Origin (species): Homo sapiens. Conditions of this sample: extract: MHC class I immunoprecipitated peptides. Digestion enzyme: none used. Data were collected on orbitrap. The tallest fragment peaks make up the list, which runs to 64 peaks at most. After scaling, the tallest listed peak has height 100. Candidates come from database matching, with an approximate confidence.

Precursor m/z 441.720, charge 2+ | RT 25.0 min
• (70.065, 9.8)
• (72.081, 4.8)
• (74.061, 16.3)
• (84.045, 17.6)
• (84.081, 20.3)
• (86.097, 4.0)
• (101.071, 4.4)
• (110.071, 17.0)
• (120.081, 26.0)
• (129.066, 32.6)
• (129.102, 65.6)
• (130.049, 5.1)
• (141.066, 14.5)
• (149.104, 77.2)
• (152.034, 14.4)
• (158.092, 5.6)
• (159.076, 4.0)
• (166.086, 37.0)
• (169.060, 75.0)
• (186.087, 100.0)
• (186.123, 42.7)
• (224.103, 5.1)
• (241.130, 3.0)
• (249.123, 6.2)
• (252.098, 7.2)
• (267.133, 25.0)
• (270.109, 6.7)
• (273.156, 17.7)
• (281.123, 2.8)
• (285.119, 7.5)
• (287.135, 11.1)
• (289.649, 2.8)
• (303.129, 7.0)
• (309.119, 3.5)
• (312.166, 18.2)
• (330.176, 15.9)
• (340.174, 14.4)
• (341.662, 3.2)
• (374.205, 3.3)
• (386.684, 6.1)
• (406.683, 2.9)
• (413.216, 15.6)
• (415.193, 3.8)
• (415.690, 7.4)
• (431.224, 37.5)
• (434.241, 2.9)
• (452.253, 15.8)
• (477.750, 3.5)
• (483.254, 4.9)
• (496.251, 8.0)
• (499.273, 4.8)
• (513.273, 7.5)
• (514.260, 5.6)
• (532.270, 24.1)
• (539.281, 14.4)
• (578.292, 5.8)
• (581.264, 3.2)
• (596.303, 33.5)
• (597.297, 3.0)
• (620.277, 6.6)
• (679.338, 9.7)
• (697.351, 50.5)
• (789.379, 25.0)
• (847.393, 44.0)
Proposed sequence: GQTGSGKTF
Confidence in the match: near certain, 99%
Formula: C37H59N11O14 | Share of listed intensity explained: 55% | Bonds covered: 6 of 8 | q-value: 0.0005 | Observed mass: 881.425 Da | Order taken from the database: G1-Q2, G6-K7
Fragment matches:
* 74.061 = Imm-T
* 84.045 = Imm-Q-17
* 84.081 = Imm-K-17
* 101.071 = Imm-Q
* 120.081 = Imm-F
* 141.066 = internal-TG-18
* 158.092 = a2
* 159.076 = internal-TG
* 166.086 = y1
* 169.060 = b2-17
* 186.087 = b2
* 186.123 = internal-GK
* 249.123 = y2-18
* 267.133 = y2
* 270.109 = b3-17
* 273.156 = internal-SGK
* 287.135 = b3
* 289.649 = y6-18^2+
* 303.129 = internal-TGSG
* 330.176 = internal-GSGK
* 340.174 = y7-18^2+
* 374.205 = internal-SGKT
* 434.241 = y4-18
* 452.253 = y4
* 539.281 = y5
* 578.292 = y6-18
* 596.303 = y6
* 679.338 = y7-18
* 697.351 = y7